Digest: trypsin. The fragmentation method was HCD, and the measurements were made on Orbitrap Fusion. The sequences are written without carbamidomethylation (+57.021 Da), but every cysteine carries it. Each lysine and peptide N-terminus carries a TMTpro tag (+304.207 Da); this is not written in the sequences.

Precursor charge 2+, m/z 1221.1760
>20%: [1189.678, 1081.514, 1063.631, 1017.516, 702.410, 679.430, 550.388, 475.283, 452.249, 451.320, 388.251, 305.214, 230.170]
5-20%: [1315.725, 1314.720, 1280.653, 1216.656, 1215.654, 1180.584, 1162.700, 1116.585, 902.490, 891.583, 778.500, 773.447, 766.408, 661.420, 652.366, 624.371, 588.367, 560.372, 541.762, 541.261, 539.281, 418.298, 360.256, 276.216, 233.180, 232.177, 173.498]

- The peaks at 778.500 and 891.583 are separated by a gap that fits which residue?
  A residue mass of 113.084, that of leucine or isoleucine (L/I), matches the observed gap of 113.083.

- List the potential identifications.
  #1 M(+15.99)SINAEDVVVGDLVEVK (near certain, 99%)

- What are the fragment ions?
  y(1) 451.320
y(3) 679.430
y(2) 550.388
b(7)-CH4SO 1017.516
cleaved tag 305.214
y(7) 1063.631
b(1) 452.249
b(4)-CH4SO 702.410
b(2)-CH4SO 475.283
b(7) 1081.514
b(8)-CH4SO 1116.585
y(5) 891.583
b(3)-CH4SO 588.367
b(2) 539.281
b(9)-CH4SO 13C 1216.656
b(9)-CH4SO 1215.654
y(4) 778.500
b(3) 652.366
y(8) 1162.700
b(4) 766.408
b(8) 1180.584
b(10)-CH4SO 13C 1315.725
b(5)-CH4SO 773.447
b(6)-CH4SO 902.490
y(3)-H2O 661.420
b(10)-CH4SO 1314.720
a(3) 624.371

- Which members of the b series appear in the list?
  b1, b2, b3, b4, b7 and b8.

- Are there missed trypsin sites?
  No, none.

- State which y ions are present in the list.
  y1, y2, y3, y4, y5, y7 and y8.

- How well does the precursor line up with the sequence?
  The expected m/z is 1221.1763, making the error -0.2 ppm.